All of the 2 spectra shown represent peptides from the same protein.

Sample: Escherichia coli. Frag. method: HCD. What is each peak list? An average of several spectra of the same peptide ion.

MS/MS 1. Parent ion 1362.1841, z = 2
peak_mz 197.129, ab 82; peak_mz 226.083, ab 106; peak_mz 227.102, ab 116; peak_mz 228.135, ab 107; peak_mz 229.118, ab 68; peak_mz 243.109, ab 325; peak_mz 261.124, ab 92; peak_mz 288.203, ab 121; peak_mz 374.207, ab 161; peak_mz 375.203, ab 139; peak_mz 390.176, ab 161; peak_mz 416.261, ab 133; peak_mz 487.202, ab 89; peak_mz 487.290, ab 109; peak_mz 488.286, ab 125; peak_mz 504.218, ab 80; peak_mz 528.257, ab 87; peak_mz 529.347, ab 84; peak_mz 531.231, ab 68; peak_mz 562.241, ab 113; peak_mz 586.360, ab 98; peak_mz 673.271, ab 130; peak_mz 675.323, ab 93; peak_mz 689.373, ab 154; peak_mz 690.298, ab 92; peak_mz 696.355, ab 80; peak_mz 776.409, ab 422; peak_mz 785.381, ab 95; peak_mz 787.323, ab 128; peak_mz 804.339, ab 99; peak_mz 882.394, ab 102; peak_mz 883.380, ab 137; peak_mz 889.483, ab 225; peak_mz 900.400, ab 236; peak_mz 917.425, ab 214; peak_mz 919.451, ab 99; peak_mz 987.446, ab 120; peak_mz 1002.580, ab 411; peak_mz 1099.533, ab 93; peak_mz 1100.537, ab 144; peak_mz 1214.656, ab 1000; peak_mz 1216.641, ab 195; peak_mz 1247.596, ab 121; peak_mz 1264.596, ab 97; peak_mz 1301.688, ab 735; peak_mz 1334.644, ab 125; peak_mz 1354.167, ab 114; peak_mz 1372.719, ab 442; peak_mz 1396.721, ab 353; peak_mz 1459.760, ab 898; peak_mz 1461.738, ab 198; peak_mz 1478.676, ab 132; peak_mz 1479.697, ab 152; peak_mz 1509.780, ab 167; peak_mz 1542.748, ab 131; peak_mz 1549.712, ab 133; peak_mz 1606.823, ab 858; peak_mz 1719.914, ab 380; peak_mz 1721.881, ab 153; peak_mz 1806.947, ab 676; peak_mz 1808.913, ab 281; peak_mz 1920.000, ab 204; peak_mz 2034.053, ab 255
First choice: NQFGGWNLSLFSASPDLLSC(cam)LQLR
Confidence in the match: firm
Ion assignments: [(1214.656, "y10"), (1459.760, "y13"), (1301.688, "y11"), (1806.947, "y16"), (1372.719, "y12"), (776.409, "y6"), (1002.580, "y8"), (1719.914, "y15"), (243.109, "b2"), (2034.053, "y18"), (900.400, "b8-NH3"), (889.483, "y7"), (917.425, "b8"), (1920.000, "y17"), (390.176, "b3"), (689.373, "y5"), (1100.537, "b10-NH3"), (416.261, "y3"), (673.271, "b6-NH3"), (787.323, "b7-NH3"), (288.203, "y2"), (1247.596, "b11-NH3"), (987.446, "b9-NH3"), (228.135, "int. NL"), (226.083, "b2-NH3"), (804.339, "b7"), (1264.596, "b11"), (1099.533, "b10-H2O"), (690.298, "b6"), (487.202, "b5-NH3"), (529.347, "y4"), (504.218, "b5"), (229.118, "int. DL")]

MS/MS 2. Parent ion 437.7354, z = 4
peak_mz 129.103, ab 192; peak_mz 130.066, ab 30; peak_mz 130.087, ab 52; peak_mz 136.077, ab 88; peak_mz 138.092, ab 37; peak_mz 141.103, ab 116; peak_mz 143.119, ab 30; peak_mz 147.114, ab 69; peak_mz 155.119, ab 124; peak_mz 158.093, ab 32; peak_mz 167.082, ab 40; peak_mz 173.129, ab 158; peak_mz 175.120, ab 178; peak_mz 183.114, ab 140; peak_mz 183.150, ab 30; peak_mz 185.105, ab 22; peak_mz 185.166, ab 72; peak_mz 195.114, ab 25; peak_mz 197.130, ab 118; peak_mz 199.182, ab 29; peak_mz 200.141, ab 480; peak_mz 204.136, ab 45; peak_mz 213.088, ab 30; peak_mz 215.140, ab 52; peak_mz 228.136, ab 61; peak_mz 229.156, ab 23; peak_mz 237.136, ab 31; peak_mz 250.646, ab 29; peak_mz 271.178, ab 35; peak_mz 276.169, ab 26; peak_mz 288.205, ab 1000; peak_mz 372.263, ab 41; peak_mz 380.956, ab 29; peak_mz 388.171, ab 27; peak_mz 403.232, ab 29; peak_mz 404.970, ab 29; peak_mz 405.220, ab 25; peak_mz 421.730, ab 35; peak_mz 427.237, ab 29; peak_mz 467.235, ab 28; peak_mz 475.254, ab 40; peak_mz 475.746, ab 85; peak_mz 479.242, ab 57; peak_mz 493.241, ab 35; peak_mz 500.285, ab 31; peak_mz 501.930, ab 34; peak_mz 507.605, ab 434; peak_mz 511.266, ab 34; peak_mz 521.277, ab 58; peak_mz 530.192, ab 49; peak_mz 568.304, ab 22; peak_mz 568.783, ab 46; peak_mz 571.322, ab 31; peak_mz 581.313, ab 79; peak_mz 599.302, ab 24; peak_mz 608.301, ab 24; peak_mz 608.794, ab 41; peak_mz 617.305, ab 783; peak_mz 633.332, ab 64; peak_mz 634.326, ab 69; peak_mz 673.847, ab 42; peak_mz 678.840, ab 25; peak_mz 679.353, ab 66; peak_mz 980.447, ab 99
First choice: NLPRPNVDRDAPDIR
Confidence in the match: firm
Ion assignments: [(288.205, "y2"), (200.141, "a2"), (507.605, "y13^3"), (175.120, "y1"), (634.326, "y11^2"), (679.353, "int. PRPNVD"), (228.136, "b2"), (479.242, "y8^2"), (475.254, "y12^3"), (271.178, "y2-NH3"), (421.730, "y7^2"), (158.093, "y1-NH3"), (500.285, "y4"), (571.322, "y5"), (213.088, "int. PD"), (250.646, "y4^2"), (403.232, "y3"), (380.956, "y13^4")]

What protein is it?
Ribosomal RNA large subunit methyltransferase K/L (rlmL, P75864).

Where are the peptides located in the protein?
NLPRPNVDRDAPDIR (124-138), NQFGGWNLSLFSASPDLLSCLQLR (335-358).

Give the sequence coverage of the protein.
That is 39 of 702 residues, so 6%.